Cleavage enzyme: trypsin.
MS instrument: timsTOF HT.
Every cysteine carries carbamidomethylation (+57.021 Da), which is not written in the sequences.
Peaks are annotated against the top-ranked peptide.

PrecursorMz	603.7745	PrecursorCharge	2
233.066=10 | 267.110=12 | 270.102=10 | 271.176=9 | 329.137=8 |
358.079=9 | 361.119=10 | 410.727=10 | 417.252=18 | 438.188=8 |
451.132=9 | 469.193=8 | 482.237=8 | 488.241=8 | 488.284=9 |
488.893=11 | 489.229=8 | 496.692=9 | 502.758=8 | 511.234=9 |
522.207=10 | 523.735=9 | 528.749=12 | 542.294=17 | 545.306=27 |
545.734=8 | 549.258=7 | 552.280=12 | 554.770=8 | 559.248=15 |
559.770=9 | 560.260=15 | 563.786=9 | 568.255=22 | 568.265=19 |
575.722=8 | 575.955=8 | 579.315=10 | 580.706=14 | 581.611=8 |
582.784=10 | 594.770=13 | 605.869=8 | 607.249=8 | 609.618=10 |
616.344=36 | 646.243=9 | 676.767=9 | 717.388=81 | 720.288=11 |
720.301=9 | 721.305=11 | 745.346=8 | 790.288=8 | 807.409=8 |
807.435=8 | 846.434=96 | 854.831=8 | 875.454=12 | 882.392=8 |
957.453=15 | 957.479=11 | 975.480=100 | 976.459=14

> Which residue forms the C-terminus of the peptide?
Arginine, written R.

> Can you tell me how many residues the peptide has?
A total of 10 residues.

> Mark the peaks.
417.25 is y3, 545.31 is y4, 616.34 is y5, 717.39 is y6, 846.43 is y7, 975.48 is y8, 488.24 is y8^2, 568.26 is y9^2, 361.12 is b3, 271.18 is y2-NH3, 957.45 is y8-H2O, 559.25 is y9-H2O^2, 594.77 is prec-H2O^2

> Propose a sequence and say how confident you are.
1. ACEETAQEIR, 0.99